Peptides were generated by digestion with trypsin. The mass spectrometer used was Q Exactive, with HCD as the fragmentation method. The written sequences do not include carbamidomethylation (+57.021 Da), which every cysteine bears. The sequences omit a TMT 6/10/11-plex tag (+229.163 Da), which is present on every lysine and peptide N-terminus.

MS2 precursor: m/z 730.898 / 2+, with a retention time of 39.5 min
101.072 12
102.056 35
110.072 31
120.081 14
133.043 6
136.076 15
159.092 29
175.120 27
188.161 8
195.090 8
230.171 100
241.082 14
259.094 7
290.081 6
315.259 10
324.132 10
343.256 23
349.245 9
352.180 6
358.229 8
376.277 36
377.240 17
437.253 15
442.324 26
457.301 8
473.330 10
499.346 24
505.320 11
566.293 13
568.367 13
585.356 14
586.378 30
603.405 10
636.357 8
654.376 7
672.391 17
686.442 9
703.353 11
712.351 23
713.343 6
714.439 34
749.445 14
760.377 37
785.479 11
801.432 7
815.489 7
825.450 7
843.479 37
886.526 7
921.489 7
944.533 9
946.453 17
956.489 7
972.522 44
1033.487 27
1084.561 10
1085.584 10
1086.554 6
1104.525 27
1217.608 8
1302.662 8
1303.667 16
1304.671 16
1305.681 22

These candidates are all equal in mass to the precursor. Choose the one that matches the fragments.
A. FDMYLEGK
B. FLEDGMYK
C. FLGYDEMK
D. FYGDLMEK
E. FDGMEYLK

D

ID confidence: 0.99
Marked peaks: 230.171 is tag ion, 376.277 is y1, 102.056 is imm. E, 712.351 is b4, 377.240 is b1, 136.076 is imm. Y, 120.081 is imm. F, 749.445 is y4, 505.320 is y2, 1084.561 is y7, 349.245 is a1, 636.357 is y3, 956.489 is b6, 921.489 is y6, 825.450 is b5